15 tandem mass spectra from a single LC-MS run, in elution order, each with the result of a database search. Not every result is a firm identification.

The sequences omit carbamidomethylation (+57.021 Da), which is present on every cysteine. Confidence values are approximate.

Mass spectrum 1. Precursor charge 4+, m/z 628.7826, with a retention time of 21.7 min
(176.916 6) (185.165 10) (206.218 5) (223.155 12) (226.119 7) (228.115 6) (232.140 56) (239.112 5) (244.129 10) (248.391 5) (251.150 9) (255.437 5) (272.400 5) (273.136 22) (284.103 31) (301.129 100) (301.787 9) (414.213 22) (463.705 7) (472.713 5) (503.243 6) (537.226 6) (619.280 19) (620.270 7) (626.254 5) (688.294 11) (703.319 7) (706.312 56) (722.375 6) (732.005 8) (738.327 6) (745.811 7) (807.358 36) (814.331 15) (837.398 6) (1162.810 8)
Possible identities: {"YHLVDKEHDSAEGSHTSGQSN(+0.98)GR": "strong, 90%"}
Cleavages seen: 10 of 22
Annotation:
y2 +GR: 232.140
y6: 619.280
y7 +S: 706.312
y8 +T: 807.358
y9²⁺ +H: 472.713
y14²⁺: 688.294
y15²⁺ +D: 745.811
y16²⁺ +H: 814.331
b2 +YH: 301.129
b3 +L: 414.213
y9-H2O²⁺: 463.705
b8-NH3²⁺: 503.243
a2: 273.136
internal HL-CO: 223.155
internal HT: 239.112
internal DK: 244.129
internal HL: 251.150

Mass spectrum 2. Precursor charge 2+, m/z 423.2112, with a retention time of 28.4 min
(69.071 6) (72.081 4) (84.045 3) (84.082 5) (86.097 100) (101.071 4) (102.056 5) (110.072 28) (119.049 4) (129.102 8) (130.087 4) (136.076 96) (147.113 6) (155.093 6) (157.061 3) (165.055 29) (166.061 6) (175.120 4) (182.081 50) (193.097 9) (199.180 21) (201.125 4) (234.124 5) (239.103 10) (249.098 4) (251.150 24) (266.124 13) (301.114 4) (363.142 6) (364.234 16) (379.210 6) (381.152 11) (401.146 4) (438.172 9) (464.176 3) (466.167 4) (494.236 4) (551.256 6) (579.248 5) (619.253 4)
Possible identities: {"IIHQDGY": "strong, 90%"}
Cleavages seen: 4 of 6
Annotation:
y1 +Y: 182.081
y2 +G: 239.103
y5 +HQD: 619.253
b3 +IIH: 364.234
y4-H2O: 464.176
a2: 199.180
internal IH: 251.150
internal HQ: 266.124
internal QDG: 301.114
internal IHQ: 379.210
internal HQD: 381.152
internal HQDG: 438.172
internal IHQD: 494.236
imm Q-NH3: 84.045
imm L/I: 86.097
imm Q: 101.071
imm H: 110.072
imm Y: 136.076

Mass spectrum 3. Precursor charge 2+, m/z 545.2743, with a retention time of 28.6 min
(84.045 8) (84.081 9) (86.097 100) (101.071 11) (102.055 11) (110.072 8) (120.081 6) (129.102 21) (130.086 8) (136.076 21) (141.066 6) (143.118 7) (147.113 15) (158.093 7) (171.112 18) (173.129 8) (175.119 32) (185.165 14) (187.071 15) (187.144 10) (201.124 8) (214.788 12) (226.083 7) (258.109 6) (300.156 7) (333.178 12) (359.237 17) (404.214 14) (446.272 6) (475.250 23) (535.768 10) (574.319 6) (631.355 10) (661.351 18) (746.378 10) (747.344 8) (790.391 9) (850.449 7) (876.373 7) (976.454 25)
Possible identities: {"IGEESVAAGEK": "very strong, 99%"}
Cleavages seen: 9 of 10
Annotation:
y1 +K: 147.113
y3 +GE: 333.178
y4 +A: 404.214
y5 +A: 475.250
y6 +V: 574.319
y7 +S: 661.351
y8 +E: 790.391
y10 +GE: 976.454
b2 +IG: 171.112
b3 +E: 300.156
y1-H2O: 129.102
y1-NH3: 130.086
a2: 143.118
internal GE: 187.071
internal AGE: 258.109
imm E-H2O: 84.045
imm K-NH3: 84.081
imm L/I: 86.097
imm E: 102.055

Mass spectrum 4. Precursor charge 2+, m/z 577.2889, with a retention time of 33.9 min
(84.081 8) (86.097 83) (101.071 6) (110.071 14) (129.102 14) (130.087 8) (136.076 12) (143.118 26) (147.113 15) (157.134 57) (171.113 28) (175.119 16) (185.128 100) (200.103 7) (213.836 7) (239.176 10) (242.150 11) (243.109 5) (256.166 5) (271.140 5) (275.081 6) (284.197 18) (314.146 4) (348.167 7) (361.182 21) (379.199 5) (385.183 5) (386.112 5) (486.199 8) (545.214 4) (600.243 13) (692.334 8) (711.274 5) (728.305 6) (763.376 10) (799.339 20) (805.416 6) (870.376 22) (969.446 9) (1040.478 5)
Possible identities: no reliable match

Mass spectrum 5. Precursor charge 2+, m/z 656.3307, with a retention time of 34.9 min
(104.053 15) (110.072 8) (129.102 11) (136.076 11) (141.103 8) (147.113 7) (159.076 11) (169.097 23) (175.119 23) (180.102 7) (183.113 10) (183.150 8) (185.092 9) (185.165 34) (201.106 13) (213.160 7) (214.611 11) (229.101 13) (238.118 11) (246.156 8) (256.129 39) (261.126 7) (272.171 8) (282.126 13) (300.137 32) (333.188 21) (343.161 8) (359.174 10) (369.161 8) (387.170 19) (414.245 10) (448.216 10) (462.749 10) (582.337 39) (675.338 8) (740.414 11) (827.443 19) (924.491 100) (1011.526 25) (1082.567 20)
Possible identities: {"MPASPSGTPAPAAR selected as M+1": "very strong, 99%"}
Cleavages seen: 9 of 13 | Taxon: Mus musculus
Annotation:
y1 +R: 175.119
y2 +A: 246.156
y4 +PA: 414.245
y6 +PA: 582.337
y8 +GT: 740.414
y9 +S: 827.443
y10 +P: 924.491
y10²⁺: 462.749
y11 +S: 1011.526
y12 +A: 1082.567
b2 +MP: 229.101
b3 +A: 300.137
b4 +S: 387.170
y7-H2O²⁺: 333.188
b3-H2O: 282.126
b4-H2O: 369.161
a2: 201.106
a4: 359.174
internal PA-CO: 141.103
internal AS: 159.076
internal PA: 169.097
internal SP: 185.092
internal PAS-H2O: 238.118
internal PAS: 256.129
internal ASPS: 343.161
imm M: 104.053

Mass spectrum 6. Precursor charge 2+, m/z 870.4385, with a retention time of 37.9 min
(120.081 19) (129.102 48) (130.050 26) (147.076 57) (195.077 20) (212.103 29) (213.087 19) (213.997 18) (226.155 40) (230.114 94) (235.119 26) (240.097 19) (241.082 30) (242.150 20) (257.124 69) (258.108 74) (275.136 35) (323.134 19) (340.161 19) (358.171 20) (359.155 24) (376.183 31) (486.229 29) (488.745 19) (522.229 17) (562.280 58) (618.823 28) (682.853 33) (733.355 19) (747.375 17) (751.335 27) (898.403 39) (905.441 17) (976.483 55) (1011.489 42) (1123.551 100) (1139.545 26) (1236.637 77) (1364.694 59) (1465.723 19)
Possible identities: {"PKPHSEAGTAFIQTQQ": "very strong, 99%"}
Cleavages seen: 9 of 15 | Taxon: Mus musculus
Annotation:
y1 +Q: 147.076
y2 +Q: 275.136
y3 +T: 376.183
b2 +PK: 226.155
b7: 747.375
b9 +GT: 905.441
b10 +A: 976.483
b10²⁺: 488.745
b11 +F: 1123.551
b11²⁺: 562.280
b12 +I: 1236.637
b12²⁺: 618.823
b13 +Q: 1364.694
b13²⁺: 682.853
y1-NH3: 130.050
y2-H2O: 257.124
y2-NH3: 258.108
y3-H2O: 358.171
y3-NH3: 359.155
y4-H2O: 486.229
internal QT-H2O: 212.103
internal QT: 230.114
internal PH: 235.119
internal IQ: 242.150
internal PHSEA: 522.229
imm F: 120.081

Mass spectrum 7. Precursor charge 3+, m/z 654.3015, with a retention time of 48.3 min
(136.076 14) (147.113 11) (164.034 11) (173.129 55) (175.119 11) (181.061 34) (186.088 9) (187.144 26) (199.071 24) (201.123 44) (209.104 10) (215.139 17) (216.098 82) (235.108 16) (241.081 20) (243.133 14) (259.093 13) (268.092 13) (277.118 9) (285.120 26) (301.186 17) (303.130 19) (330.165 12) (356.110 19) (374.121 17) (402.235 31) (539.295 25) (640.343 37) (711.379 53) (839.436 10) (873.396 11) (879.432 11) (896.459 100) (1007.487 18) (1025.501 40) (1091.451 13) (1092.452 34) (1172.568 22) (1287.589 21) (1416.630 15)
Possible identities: {"SQSLEEDFEGQATHTGPK": "very strong, 99%"}
Cleavages seen: 14 of 17 | Taxon: Mus musculus
Annotation:
y1 +K: 147.113
y3 +GP: 301.186
y4 +T: 402.235
y5 +H: 539.295
y6 +T: 640.343
y7 +A: 711.379
y8 +Q: 839.436
y9 +G: 896.459
y10 +E: 1025.501
y11 +F: 1172.568
y12 +D: 1287.589
y13 +E: 1416.630
y16²⁺ +SLE: 873.396
b2 +SQ: 216.098
b3 +S: 303.130
y9-NH3: 879.432
y10-H2O: 1007.487
b2-NH3: 199.071
b3-H2O: 285.120
internal SL-CO: 173.129
internal GQ: 186.088
internal SL: 201.123
internal LE-CO: 215.139
internal EE-H2O: 241.081
internal LE: 243.133
internal EE: 259.093
internal FE: 277.118
internal SLE: 330.165
internal EED-H2O: 356.110
internal EED: 374.121

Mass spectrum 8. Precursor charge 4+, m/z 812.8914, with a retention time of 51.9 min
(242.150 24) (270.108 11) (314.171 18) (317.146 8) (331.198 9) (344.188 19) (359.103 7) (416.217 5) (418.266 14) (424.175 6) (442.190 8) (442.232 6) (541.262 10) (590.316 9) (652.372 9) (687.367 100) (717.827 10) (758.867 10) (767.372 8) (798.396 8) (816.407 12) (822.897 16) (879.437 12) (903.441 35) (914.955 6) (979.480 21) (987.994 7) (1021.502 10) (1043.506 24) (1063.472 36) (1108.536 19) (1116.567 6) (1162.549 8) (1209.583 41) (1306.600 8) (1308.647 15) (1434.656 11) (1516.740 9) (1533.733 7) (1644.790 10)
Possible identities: unknown

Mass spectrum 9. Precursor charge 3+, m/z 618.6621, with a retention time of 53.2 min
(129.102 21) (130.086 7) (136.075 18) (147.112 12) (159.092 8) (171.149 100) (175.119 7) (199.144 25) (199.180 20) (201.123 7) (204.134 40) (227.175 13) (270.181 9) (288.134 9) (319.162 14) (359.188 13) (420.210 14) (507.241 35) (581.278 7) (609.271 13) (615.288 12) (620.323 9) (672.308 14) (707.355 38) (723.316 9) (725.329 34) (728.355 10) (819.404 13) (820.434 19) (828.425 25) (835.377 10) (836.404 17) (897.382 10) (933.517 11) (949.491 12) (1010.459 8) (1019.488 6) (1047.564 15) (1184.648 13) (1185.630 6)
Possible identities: {"VVGTQNAHNLISISTDGK": "very strong, 99%"}
Cleavages seen: 11 of 17
Annotation:
y1 +K: 147.112
y2 +G: 204.134
y3 +D: 319.162
y4 +T: 420.210
y5 +S: 507.241
y6 +I: 620.323
y7 +S: 707.355
y8 +I: 820.434
y9 +L: 933.517
y10 +N: 1047.564
y16²⁺: 828.425
b2 +VV: 199.144
y1-H2O: 129.102
y1-NH3: 130.086
y16-H2O²⁺: 819.404
a2: 171.149
internal LI-CO: 199.180
internal IS: 201.123
internal LI: 227.175

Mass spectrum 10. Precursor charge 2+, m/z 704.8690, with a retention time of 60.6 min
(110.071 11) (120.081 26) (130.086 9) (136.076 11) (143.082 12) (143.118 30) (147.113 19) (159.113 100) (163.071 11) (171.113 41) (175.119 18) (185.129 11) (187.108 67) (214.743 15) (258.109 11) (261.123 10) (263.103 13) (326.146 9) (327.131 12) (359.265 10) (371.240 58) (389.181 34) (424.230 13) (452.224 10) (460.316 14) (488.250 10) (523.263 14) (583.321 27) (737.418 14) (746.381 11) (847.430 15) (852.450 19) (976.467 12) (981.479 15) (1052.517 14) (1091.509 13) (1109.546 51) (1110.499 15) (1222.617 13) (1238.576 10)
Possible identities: {"SVLGAEDNYTLVK": "very strong, 99%"}
Cleavages seen: 9 of 12 | Taxon: Mus musculus
Annotation:
y1 +K: 147.113
y3 +LV: 359.265
y4 +T: 460.316
y6 +NY: 737.418
y7 +D: 852.450
y8 +E: 981.479
y9 +A: 1052.517
y10 +G: 1109.546
y11 +L: 1222.617
b2 +SV: 187.108
y1-NH3: 130.086
a2: 159.113
internal LG-CO: 143.118
internal LG: 171.113
internal GAE: 258.109
imm Y: 136.076

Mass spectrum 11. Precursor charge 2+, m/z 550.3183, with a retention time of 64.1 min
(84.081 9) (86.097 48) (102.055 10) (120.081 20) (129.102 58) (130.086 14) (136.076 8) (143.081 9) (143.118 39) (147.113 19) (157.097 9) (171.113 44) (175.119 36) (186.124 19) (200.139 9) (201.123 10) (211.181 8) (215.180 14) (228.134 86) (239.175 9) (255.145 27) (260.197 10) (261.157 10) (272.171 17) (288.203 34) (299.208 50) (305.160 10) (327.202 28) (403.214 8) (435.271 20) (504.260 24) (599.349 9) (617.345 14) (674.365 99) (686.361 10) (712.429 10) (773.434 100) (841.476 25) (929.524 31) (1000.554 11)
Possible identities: {"VAGVVGLTMPR": "very strong, 99%"}
Cleavages seen: 10 of 10
Annotation:
y1 +R: 175.119
y2 +P: 272.171
y3 +M: 403.214
y4 +T: 504.260
y5 +L: 617.345
y6 +G: 674.365
y7 +V: 773.434
y9 +GV: 929.524
y10 +A: 1000.554
b2 +VA: 171.113
b3 +G: 228.134
b4 +V: 327.202
y2-NH3: 255.145
a2: 143.118
a3: 200.139
a4: 299.208
internal GV-CO: 129.102
internal GV: 157.097
imm L/I: 86.097

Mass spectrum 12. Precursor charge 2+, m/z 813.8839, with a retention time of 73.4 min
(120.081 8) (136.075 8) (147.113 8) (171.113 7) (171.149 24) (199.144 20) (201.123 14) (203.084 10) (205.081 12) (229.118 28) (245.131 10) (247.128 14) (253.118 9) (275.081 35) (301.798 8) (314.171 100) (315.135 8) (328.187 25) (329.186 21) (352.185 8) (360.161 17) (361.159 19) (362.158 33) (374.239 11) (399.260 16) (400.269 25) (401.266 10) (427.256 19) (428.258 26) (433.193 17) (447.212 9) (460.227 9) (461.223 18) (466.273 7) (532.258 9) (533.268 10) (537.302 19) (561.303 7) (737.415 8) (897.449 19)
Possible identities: {"CGGLDNICSIYNLK": "strong, 90%"}
Cleavages seen: 6 of 13
Annotation:
y1 +K: 147.113
y3 +NL: 374.239
y4 +Y: 537.302
y6 +SI: 737.415
y7 +C: 897.449
b3 +CGG: 275.081
imm Y: 136.075

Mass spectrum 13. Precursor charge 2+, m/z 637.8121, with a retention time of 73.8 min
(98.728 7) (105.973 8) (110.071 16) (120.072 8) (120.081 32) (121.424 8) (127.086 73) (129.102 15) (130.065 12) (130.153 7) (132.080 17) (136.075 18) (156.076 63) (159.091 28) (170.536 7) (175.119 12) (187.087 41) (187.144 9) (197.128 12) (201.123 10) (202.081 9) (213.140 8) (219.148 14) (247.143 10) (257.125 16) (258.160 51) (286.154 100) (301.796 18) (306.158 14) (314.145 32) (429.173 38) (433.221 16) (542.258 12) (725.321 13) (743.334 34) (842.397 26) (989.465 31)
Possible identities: {"VWFVSNIDGTH": "very strong, 99%"}
Cleavages seen: 8 of 10
Annotation:
y1 +H: 156.076
y2 +T: 257.125
y3 +G: 314.145
y4 +D: 429.173
y5 +I: 542.258
y7 +SN: 743.334
y8 +V: 842.397
y9 +F: 989.465
b2 +VW: 286.154
b3 +F: 433.221
y7-H2O: 725.321
a2: 258.160
internal SN: 202.081
internal FV-CO: 219.148
internal FV: 247.143
imm H: 110.071
imm F: 120.081
imm W: 159.091

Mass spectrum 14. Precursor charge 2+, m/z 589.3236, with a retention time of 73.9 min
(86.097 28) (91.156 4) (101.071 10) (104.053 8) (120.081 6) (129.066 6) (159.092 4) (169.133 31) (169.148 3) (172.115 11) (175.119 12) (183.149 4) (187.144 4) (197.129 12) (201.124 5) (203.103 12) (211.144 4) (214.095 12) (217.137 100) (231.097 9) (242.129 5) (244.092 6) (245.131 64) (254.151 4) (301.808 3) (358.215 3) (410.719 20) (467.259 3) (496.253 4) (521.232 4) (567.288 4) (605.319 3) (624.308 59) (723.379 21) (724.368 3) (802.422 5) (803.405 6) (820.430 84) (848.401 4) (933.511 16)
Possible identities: {"MILPVGASSFR": "very strong, 99%"}
Cleavages seen: 7 of 10
Annotation:
y1 +R: 175.119
y4 +SSF: 496.253
y5 +A: 567.288
y6 +G: 624.308
y7 +V: 723.379
y8 +P: 820.430
y8²⁺: 410.719
y9 +L: 933.511
y9²⁺: 467.259
b2 +MI: 245.131
b3 +L: 358.215
y8-H2O: 802.422
y8-NH3: 803.405
a2: 217.137
internal GA-CO: 101.071
internal GA: 129.066
internal PV-CO: 169.133
internal LP-CO: 183.149
internal PV: 197.129
internal LP: 211.144
internal PVG: 254.151
imm L/I: 86.097
imm M: 104.053
imm F: 120.081

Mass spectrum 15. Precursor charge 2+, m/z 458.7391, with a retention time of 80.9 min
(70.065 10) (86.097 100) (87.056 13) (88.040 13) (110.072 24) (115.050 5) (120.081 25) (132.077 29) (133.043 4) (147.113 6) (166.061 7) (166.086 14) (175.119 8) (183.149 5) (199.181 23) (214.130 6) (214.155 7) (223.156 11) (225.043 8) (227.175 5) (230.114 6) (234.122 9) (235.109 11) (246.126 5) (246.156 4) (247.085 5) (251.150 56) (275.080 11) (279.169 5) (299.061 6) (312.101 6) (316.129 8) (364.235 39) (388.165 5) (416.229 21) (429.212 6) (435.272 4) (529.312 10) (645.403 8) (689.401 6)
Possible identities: {"NCILHLF": "weak, 60%", "another sequence or form": "weak, 40%"}
Annotation:
y1 +F: 166.086
y2 +L: 279.169
y3 +H: 416.229
y4 +L: 529.312
b2 +NC: 275.080
b3 +I: 388.165
a1: 87.056
a2: 247.085
internal IL-CO: 199.181
internal LH-CO: 223.156
internal IL: 227.175
internal LH: 251.150
internal ILH: 364.235
imm L/I: 86.097
imm H: 110.072
imm F: 120.081
imm C(cam): 133.043

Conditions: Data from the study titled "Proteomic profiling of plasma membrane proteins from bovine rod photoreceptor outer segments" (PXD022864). The study's record names Bos taurus and Mus musculus. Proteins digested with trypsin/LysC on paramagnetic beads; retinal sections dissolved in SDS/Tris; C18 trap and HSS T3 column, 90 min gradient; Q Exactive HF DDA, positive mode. The sample: material: retina serial section; section number: 3. The peptides come from proteins digested with trypsin. MS/MS on Q Exactive HF, fragmentation by HCD.